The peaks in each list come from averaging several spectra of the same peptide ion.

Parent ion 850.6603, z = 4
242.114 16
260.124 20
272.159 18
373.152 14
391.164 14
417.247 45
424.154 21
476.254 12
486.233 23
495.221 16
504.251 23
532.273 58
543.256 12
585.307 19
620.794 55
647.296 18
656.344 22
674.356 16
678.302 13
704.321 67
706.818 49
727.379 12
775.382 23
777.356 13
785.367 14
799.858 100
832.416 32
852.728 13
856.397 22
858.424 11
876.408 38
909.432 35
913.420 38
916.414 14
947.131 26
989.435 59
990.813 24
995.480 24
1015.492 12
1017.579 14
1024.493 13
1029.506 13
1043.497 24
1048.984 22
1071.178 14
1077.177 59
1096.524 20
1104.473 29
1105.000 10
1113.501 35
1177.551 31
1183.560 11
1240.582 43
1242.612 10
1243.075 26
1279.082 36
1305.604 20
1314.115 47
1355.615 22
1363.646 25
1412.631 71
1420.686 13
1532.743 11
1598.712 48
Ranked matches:
1. AVTGTMLVAAMKEDGVNIWGDGSTYKGN[Deamidated]DIER [0.99]
Molecular formula: C145H231N39O51S2
Matched intensity: 76%
Cleavages seen: 26 of 31
Species: Escherichia coli
Residues whose order the peaks leave open: A1-V2, D14-V16, I30-R32
Assigned peaks:
y3+	417.25
y4+	532.27
y5+	647.30
y6+	704.32
y7+	832.42
y8+	995.48
y9+	1096.52
y10+	1183.56
y11+	1240.58
y11++	620.79
y12+	1355.62
y12++	678.30
y13+	1412.63
y13++	706.82
y14+	1598.71
y14++	799.86
y15++	856.40
y16++	913.42
y19++	1048.98
y20++	1113.50
y21++	1177.55
y21+++	785.37
y22++	1243.08
y23+++	852.73
y24++	1314.12
y24+++	876.41
y25++	1363.65
y25+++	909.43
y26+++	947.13
y27+++	990.81
y28+++	1024.49
y29+++	1043.50
y30+++	1077.18
b3+	272.16
b7+	674.36
y20-NH3++	1105.00
y24-NH3++	1305.60
b6-H2O+	543.26
b7-H2O+	656.34
int. TGT-H2O	242.11
int. TGT	260.12
int. TGTM	391.16

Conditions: The material is from Escherichia coli. Tandem mass spectra were obtained by HCD.